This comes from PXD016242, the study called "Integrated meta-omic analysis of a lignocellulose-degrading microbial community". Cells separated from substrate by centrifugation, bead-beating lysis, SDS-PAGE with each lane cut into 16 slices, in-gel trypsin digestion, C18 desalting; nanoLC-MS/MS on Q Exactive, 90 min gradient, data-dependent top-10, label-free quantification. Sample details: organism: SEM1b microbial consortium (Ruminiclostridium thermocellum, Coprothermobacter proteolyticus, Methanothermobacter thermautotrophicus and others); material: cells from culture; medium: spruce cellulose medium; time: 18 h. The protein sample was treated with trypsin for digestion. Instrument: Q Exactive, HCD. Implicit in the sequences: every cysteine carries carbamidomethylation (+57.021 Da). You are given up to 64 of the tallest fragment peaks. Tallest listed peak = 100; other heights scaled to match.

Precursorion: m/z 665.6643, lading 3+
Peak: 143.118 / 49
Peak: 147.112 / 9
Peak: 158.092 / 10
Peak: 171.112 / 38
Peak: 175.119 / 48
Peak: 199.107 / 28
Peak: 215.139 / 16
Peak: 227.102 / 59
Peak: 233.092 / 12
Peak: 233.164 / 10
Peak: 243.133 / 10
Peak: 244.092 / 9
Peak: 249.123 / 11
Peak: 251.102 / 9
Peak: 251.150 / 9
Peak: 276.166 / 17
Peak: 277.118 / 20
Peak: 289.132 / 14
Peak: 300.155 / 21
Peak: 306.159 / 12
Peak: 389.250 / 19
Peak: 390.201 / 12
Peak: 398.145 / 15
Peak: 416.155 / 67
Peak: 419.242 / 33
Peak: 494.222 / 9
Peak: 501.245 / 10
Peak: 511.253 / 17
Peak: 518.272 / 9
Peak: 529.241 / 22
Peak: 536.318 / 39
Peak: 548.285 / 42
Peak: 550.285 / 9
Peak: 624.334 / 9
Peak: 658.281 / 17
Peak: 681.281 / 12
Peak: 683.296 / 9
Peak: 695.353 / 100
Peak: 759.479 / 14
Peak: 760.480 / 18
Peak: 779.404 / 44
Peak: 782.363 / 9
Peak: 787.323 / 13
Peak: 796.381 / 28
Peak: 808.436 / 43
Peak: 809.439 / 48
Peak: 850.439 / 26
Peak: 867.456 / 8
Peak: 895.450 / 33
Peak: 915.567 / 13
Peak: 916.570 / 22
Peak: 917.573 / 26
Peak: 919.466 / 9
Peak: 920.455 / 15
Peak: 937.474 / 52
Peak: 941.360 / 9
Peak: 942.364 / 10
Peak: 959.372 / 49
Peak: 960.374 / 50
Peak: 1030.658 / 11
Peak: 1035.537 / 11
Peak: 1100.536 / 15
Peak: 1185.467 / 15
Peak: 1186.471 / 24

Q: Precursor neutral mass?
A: 1993.971 Da [(m/z − 1.00728) × 3].

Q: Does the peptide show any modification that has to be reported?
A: Yep: deamidation on N7.

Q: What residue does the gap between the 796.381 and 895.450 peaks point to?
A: Difference 99.069, in line with valine (V) (residue mass 99.068).

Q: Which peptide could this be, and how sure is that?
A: IPGENLN[+0.9840]GVYSANEFLTR [0.95]

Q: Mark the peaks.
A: y1-NH3 at 158.09 | y1 at 175.12 | y2 at 276.17 | y3 at 389.25 | y6^2 at 390.20 | b5-NH3 at 494.22 | b5 at 511.25 | y4 at 536.32 | b6 at 624.33 | y6 at 779.40 | b8 at 796.38 | y7 at 850.44 | a9 at 867.46 | b9 at 895.45 | y8-H2O at 919.47 | y8 at 937.47 | y9 at 1100.54

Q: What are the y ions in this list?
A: y1, y2, y3, y4, y6, y7, y8 and y9.